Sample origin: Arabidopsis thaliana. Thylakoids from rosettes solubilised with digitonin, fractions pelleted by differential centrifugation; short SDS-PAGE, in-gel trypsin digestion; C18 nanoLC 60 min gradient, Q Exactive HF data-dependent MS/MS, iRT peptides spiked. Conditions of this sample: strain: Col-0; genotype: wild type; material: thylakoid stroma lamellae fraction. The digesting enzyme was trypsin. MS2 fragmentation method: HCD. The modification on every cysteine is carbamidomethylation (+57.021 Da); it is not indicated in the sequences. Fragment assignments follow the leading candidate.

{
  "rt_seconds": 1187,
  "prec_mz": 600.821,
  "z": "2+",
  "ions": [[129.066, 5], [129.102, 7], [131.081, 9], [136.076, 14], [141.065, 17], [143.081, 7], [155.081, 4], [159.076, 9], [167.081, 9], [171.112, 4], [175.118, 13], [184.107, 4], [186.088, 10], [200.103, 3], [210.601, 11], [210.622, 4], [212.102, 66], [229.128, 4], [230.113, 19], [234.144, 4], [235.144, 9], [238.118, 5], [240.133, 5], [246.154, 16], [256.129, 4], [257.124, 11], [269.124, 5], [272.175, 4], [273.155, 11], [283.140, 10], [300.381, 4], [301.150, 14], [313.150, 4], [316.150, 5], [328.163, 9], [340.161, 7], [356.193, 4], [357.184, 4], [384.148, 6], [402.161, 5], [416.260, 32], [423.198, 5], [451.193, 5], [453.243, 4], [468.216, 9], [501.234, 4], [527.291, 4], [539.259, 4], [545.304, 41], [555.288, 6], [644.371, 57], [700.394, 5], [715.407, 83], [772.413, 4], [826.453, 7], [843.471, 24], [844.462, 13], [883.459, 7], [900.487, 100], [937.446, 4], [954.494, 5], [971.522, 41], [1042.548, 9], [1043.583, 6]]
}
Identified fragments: y1 +R 175.118, y2 +A 246.154, y4 +GI 416.260, y5 +E 545.304, y6 +V 644.371, y7 +A 715.407, y8 +Q 843.471, y9 +G 900.487, y10 +A 971.522, b2 +GT 159.076, b3 +A 230.113, b4 +A 301.150, y2-NH3 229.128, y5-H2O 527.291, y9-NH3 883.459, y10-NH3 954.494, b2-H2O 141.065, b3-H2O 212.102, b4-H2O 283.140, b5-H2O 340.161, b6-H2O 468.216, b7-H2O 539.259, a2 131.081, a4 273.155, AG internal 129.066, AA internal 143.081, AV internal 171.112, GQ internal 186.088, QA internal 200.103, AGQ internal 257.124, AAGQ internal 328.163, GQAV internal 356.193
Candidate: GTAAGQAVEGIAR
Confidence in the match: 99%
Modified residues: none
Molecular formula: C49H85N17O18
Calculated mass: 1199.6258 Da
Matched intensity: 78%
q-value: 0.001
Peptide ends: one end was not made by the enzyme